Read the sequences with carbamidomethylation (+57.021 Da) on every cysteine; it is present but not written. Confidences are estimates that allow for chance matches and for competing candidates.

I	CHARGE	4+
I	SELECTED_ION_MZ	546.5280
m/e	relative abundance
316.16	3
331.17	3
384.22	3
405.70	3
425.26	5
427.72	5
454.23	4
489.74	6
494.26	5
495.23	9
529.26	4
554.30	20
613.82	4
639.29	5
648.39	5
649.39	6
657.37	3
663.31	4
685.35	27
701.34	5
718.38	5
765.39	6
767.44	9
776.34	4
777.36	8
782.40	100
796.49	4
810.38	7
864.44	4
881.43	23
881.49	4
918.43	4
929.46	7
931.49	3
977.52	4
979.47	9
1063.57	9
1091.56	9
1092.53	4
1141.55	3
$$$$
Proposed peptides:
1. NKDHPAFAPLYFPMELHR - confident, 99%
Monoisotopic mass: 2182.0782 Da
Ion assignments: 405.70 b7++, 425.26 y3, 489.74 b9++, 495.23 b4, 554.30 y4, 663.31 b6, 685.35 y5, 701.34 b12++, 765.39 y6-NH3, 782.40 y6, 810.38 b7, 881.43 b8, 929.46 y7, 1063.57 a10, 1091.56 b10, 1092.53 y8

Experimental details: Taxon: Homo sapiens. Digestion enzyme: trypsin. These spectra were measured on timsTOF Pro. Note that fragments of known charge are reported as if singly charged.